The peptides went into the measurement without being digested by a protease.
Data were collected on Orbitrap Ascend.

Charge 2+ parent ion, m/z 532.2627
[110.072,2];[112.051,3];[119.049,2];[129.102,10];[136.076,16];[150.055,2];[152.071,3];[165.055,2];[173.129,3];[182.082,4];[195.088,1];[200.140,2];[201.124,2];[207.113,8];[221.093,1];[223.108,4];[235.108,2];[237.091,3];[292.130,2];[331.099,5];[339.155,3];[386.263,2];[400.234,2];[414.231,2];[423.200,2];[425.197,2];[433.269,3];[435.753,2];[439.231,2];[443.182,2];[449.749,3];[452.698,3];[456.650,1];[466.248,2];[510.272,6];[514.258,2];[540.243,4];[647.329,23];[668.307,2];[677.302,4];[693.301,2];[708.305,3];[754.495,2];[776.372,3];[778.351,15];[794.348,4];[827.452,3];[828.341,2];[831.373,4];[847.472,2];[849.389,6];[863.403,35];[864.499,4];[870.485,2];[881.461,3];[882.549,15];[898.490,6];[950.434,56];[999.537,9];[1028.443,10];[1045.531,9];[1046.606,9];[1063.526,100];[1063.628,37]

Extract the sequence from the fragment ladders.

Precursor m/z 532.2627 at 2+ works out to 1062.511 Da neutral mass.

y series, C-terminal residue first, counted from water plus a proton (19.018):
y1 182.082: +163.064 = Y
y3 439.231: +257.149 = a gap that fits E + K, or R + T (order open)
y4 510.272: +71.041 = A
y5 647.329: +137.057 = H
y6 776.372: +129.043 = E
y7 863.403: +87.031 = S
y8 950.434: +87.031 = S
From the last y ion to the whole peptide (MH+): 113.08 = L/I

Reading, N- to C-terminus: LSSEHA[gap 257.149]Y (unresolved stretches are given as masses). L = Leu or Ile.

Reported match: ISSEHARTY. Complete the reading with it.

- RT: calculated 257.149, observed 257.149
The peptide's calculated mass is 1062.509 Da.

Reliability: 99%
Matched peaks:
110.072: imm(H)
136.076: imm(Y)
173.129: a2+
182.082: y1+
201.124: b2+
423.200: y7-H2O++
439.231: y3+
510.272: y4+
647.329: y5+
776.372: y6+
863.403: y7+
950.434: y8+
1063.526: parent+